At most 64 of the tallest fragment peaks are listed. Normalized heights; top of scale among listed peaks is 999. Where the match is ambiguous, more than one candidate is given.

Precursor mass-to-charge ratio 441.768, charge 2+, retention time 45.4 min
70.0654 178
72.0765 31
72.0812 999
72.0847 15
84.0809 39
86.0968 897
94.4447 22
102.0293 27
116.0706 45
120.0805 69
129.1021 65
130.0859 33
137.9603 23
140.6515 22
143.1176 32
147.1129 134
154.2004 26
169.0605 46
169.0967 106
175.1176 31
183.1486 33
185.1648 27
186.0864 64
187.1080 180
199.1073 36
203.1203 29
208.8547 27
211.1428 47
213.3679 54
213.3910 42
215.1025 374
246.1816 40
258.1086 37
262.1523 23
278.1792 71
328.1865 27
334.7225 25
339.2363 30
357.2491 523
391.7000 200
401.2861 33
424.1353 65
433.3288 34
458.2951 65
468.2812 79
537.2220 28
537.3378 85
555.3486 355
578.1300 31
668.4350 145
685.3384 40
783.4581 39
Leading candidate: VDLPTPLK, 0.50; else VDIPTPLK, 0.50
I/L variants: identical fragment masses.
Peak annotations for the first candidate: 147.11 y1 | 357.25 y3 | 458.30 y4 | 555.35 y5 | 278.18 y5++ | 668.44 y6 | 334.72 y6++ | 783.46 y7 | 215.10 b2 | 328.19 b3 | 129.10 y1-H2O | 130.09 y1-NH3 | 339.24 y3-H2O | 537.34 y5-H2O | 187.11 a2 | 183.15 int. LP-CO | 199.11 int. PT | 211.14 int. LP | 70.07 P immonium | 72.08 V immonium | 84.08 K-NH3 immonium | 86.10 L/I immonium

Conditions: The sample was taken from Maribacter sp. MAR_2009_72. Sample conditions: strain: MAR_2009_72 (DSM 29384); material: cells; medium: HaHa_100V with 0.3 g/L casamino acids; treatment: galactose; dose: 2 g/L; time: harvest at OD600 0.25. The digesting enzyme was trypsin. The fragmentation method was HCD, and the measurements were made on Q Exactive HF.